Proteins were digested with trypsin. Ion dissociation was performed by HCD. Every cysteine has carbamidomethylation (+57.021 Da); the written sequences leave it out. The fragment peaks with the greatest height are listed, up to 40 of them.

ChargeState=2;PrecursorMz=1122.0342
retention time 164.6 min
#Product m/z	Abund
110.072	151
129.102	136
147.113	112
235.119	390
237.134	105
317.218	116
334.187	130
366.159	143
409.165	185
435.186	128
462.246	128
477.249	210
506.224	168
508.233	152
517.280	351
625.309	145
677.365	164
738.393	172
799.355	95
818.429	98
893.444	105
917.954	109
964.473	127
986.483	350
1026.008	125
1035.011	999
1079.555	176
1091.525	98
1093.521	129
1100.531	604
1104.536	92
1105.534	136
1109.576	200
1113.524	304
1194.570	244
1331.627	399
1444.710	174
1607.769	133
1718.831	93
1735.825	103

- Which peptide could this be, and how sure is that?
  [Carbamyl]-MPHVQYIHTEASESLCGLK (confidence 99%)

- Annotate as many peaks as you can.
  110.072 -> imm H | 129.102 -> y1-H2O | 147.113 -> y1 | 235.119 -> internal PH | 237.134 -> internal HV | 317.218 -> y3 | 334.187 -> internal PHV | 409.165 -> b3 | 462.246 -> internal PHVQ | 477.249 -> y4 | 508.233 -> b4 | 625.309 -> internal PHVQY | 677.365 -> y6 | 738.393 -> internal PHVQYI | 799.355 -> b6 | 893.444 -> y8 | 917.954 -> y16^2 | 964.473 -> y9 | 986.483 -> y17^2 | 1026.008 -> y18-H2O^2 | 1035.011 -> y18^2 | 1093.521 -> y10 | 1113.524 -> precursor-NH3^2 | 1194.570 -> y11 | 1331.627 -> y12 | 1444.710 -> y13 | 1607.769 -> y14 | 1735.825 -> y15

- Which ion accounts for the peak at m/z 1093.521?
  Ion y10 is the peak at m/z 1093.521: the last 10 residues (EASESLCGLK), charge 1+.

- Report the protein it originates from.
  Metalloproteinase inhibitor 3 (TIMP3, P35625), residues 76 to 94.

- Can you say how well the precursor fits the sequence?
  Referenced to the computed m/z of 1122.0328, the error is +1.2 ppm.

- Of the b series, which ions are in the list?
  b3, b4 and b6.